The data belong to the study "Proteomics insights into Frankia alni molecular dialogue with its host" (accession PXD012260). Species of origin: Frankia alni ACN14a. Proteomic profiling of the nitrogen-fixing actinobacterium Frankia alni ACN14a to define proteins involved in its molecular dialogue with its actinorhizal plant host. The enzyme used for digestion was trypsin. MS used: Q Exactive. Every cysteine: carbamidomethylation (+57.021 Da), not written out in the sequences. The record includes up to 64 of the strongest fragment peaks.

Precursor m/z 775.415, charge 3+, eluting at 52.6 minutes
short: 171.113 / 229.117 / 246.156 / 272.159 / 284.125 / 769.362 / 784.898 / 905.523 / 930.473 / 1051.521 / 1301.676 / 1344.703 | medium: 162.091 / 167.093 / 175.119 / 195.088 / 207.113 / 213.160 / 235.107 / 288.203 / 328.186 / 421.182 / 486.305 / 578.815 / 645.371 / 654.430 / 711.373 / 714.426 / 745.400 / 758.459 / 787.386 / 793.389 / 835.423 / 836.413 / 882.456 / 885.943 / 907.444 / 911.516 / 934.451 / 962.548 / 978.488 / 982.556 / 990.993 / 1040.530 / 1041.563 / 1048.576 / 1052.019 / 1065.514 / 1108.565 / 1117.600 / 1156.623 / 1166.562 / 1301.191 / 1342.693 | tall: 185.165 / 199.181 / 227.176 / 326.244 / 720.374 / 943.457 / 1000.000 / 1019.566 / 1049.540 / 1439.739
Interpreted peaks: y1 at 175.119, y2 at 288.203, y6 at 645.371, y7 at 758.459, y8 at 905.523, y9 at 962.548, y10 at 1019.566, y11 at 1156.623, y11²⁺ at 578.815, y13 at 1342.693, y14 at 1439.739, y14²⁺ at 720.374, y15²⁺ at 784.898, y16²⁺ at 835.423, y17²⁺ at 885.943, y18²⁺ at 943.457, y19²⁺ at 1000.000, y20²⁺ at 1049.540, b2 at 227.176, b3 at 326.244, b9 at 982.556, y14-H2O²⁺ at 711.373, y18-H2O²⁺ at 934.451, y19-H2O²⁺ at 990.993, y20-H2O²⁺ at 1040.530, a2 at 199.181, int. HG-CO at 167.093, int. IV-CO at 185.165, int. HG at 195.088, int. IV at 213.160, int. LD at 229.117, int. EPG at 284.125, int. VLD at 328.186, int. PGEH at 421.182
Rank 1: IIVLDTTEPGEHGGFLGTAQLR 0.99
PTMs: none
Molecular formula: C103H166N28O33
Monoisotopic mass: 2323.2172 Da
Matched intensity: 75%
Taxon: Frankia alni
Precursor neutral mass: 2323.223 Da
Stretches of unproven order: G10-E11, G17-Q20
Probably mixed in: GITITSAATTCIWR/2 at m/z 775.90, with b2 at 171.113, b3 at 272.159, y6 at 836.413, y7 at 907.444, y8 at 978.488, y9 at 1065.514, y10 at 1166.562